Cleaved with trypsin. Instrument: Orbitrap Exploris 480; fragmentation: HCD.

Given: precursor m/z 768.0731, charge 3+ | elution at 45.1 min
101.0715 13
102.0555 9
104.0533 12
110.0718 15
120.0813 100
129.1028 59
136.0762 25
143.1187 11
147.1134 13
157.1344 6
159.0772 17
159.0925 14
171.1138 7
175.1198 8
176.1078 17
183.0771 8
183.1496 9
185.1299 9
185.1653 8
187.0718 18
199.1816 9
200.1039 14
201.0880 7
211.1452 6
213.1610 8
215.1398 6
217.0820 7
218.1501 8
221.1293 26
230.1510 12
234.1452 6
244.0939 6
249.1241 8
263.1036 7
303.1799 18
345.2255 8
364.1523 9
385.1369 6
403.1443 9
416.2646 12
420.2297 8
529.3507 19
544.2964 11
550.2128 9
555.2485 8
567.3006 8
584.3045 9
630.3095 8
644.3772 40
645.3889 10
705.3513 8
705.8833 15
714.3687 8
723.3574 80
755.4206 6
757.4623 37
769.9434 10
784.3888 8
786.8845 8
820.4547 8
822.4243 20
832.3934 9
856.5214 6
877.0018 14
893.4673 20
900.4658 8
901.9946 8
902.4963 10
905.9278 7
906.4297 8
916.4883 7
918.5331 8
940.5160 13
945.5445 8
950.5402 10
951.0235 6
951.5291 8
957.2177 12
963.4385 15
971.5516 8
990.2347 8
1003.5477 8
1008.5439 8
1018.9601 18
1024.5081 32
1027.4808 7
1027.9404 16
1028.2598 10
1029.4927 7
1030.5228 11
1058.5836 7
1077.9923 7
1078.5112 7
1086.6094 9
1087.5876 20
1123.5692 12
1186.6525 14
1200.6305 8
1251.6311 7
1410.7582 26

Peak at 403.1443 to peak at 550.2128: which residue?
The spacing comes out at 147.0685. That corresponds to phenylalanine (F), residue mass 147.0684.

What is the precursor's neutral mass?
2301.197 Da, i.e. (m/z − 1.00728) × 3.

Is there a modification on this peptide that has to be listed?
No, none.

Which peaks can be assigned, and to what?
y1 +R at 175.1198, y3 +LG at 345.2255, y4 +A at 416.2646, y5 +I at 529.3507, y6 +D at 644.3772, y7 +L at 757.4623, y8 +V at 856.5214, y9 +D at 971.5516, y11 +ND at 1200.6305, y13 +PI at 1410.7582, y13^2+ at 705.8833, y14^2+ +K at 769.9434, y15^2+ +T at 820.4547, y16^2+ +I at 877.0018, y17^2+ +F at 950.5402, y19^2+ +TD at 1058.5836, b2 +DA at 187.0718, b4 +TD at 403.1443, b5 +F at 550.2128, b4-H2O at 385.1369, a2 at 159.0772, int(TDF) at 364.1523, F immonium at 120.0813

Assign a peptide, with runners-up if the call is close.
DATDFITKPINDDVLDIALGR [near certain, 99%]
Probable second peptide in the scan: KMPIWVANFVLAEYGTGAVMAVPAHDQR/4 at m/z 768.65, with y2 at 303.1799, y6 at 723.3574, y7 at 822.4243, y8 at 893.4673, b8 at 940.5160, y9 at 1024.5081, b9 at 1087.5876, y10 at 1123.5692, b10 at 1186.6525, y12 at 1251.6311